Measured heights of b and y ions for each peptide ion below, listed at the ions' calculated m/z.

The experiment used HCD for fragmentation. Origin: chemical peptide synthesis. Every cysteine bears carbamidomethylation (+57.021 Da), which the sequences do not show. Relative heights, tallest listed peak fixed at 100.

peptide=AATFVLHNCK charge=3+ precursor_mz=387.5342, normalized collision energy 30
143.081 ... 38% b2
147.113 ... 9% y1
244.129 ... 2% b3
279.626 ... 20% y4++
307.143 ... 20% y2
336.168 ... 25% y5++
385.703 ... 25% y6++
421.186 ... 66% y3
459.237 ... 27% y7++
509.761 ... 14% y8++
545.279 ... 4% y9++
558.245 ... 95% y4
671.329 ... 100% y5
770.398 ... 64% y6
917.466 ... 16% y7

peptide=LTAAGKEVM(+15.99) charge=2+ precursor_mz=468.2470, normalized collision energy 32
166.053 ... 53% y1
215.139 ... 58% b2
265.122 ... 14% y2
286.176 ... 7% b3
325.663 ... 2% y6++
357.213 ... 5% b4
361.181 ... 4% y7++
394.164 ... 4% y3
414.235 ... 14% b5
522.259 ... 11% y4
579.281 ... 56% y5
650.318 ... 69% y6
671.372 ... 3% b7
721.355 ... 100% y7
770.441 ... 2% b8
822.403 ... 25% y8

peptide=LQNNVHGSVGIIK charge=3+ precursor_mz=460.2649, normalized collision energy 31
147.113 ... 66% y1
242.150 ... 32% b2
260.197 ... 53% y2
373.281 ... 4% y3
405.745 ... 47% y8++
430.302 ... 21% y4
455.279 ... 17% y9++
470.236 ... 4% b4
512.301 ... 11% y10++
529.371 ... 8% y5
569.322 ... 100% y11++
616.403 ... 8% y6
633.352 ... 34% y12++
673.424 ... 85% y7
706.363 ... 2% b6
810.483 ... 94% y8
909.552 ... 13% y9
1006.506 ... 28% b10
1023.595 ... 6% y10
1119.591 ... 9% b11